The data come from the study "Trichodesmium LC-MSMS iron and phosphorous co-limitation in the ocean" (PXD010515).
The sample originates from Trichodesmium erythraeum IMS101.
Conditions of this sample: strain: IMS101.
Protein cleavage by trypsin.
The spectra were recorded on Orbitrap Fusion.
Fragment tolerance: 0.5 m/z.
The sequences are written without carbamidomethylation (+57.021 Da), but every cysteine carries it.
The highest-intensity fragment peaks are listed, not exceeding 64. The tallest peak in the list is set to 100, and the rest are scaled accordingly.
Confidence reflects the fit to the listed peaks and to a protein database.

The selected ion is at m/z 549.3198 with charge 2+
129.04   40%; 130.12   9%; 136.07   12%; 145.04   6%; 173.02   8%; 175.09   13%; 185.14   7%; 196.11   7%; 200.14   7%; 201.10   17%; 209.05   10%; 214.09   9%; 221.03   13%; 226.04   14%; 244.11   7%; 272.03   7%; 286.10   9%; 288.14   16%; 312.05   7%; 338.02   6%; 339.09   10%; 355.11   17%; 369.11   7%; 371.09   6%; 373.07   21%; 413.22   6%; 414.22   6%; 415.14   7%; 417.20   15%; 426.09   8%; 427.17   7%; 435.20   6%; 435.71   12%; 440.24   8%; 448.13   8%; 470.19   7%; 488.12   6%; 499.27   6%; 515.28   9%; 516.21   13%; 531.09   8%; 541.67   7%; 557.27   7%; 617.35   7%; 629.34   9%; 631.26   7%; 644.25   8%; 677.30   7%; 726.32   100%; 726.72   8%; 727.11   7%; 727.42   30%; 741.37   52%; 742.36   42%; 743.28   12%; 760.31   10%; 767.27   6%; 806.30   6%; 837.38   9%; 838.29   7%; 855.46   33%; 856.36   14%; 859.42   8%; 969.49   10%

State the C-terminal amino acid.
R, arginine.

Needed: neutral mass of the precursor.
1096.625 Da, i.e. (m/z − 1.00728) × 2.

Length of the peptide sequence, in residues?
9 residues long.

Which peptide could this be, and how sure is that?
KNLLEDIPR
Probability: 99%

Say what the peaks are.
742.36 → y6
855.46 → y7
856.36 → y7 13C
226.04 → b2-NH3
175.09 → y1
743.28 → y6 13C
969.49 → y8
339.09 → b3-NH3
837.38 → y7-H2O
629.34 → y5
272.03 → y2

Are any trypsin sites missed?
Missed cleavage count: 1; located after K1.